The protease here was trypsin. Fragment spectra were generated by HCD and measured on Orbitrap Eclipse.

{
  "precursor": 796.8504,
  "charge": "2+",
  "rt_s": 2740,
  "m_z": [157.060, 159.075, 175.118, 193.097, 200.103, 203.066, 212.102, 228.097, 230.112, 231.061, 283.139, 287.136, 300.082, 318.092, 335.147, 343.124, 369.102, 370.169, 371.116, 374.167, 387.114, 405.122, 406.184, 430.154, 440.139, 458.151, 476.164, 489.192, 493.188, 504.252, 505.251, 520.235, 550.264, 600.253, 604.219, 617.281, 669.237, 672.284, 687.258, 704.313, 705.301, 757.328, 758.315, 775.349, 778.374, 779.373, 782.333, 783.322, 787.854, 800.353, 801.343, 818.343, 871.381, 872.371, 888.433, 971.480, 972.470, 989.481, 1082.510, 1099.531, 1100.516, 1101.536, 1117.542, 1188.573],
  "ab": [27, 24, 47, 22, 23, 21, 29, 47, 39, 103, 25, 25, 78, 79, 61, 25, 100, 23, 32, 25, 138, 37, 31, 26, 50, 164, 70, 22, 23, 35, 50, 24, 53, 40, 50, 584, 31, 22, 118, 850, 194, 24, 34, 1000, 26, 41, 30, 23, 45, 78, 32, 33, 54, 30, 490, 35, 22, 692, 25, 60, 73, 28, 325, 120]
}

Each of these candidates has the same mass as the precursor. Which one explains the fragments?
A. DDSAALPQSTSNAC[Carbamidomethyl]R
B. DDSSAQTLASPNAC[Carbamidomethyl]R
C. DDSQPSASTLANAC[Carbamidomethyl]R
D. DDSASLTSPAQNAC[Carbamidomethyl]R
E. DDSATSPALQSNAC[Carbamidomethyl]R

Chosen: B (DDSSAQTLASPNAC[Carbamidomethyl]R). The b and y ions that match come to 6 for A, 17 for B, 6 for C, 8 for D and 6 for E.

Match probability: 99%
Explained peaks:
y1 +R: 175.118
y2 +C[Carbamidomethyl]: 335.147
y3 +A: 406.184
y4 +N: 520.235
y5 +P: 617.281
y6 +S: 704.313
y7 +A: 775.349
y8 +L: 888.433
y9 +T: 989.481
y10 +Q: 1117.542
y11 +A: 1188.573
b2 +DD: 231.061
b3 +S: 318.092
b4 +S: 405.122
b5 +A: 476.164
b6 +Q: 604.219
b8 +TL: 818.343
y5-NH3: 600.253
y7-NH3: 758.315
y9-H2O: 971.480
y10-H2O: 1099.531
y10-NH3: 1100.516
y10-H2O++: 550.264
b3-H2O: 300.082
b4-H2O: 387.114
b5-H2O: 458.151
b7-H2O: 687.258
b9-H2O: 871.381
a2: 203.066
internal-SA: 159.075
internal-AQ: 200.103
internal-PN: 212.102
internal-QT: 230.112
internal-PNA: 283.139
internal-SAQ: 287.136
internal-ASPN: 370.169
internal-SSAQ: 374.167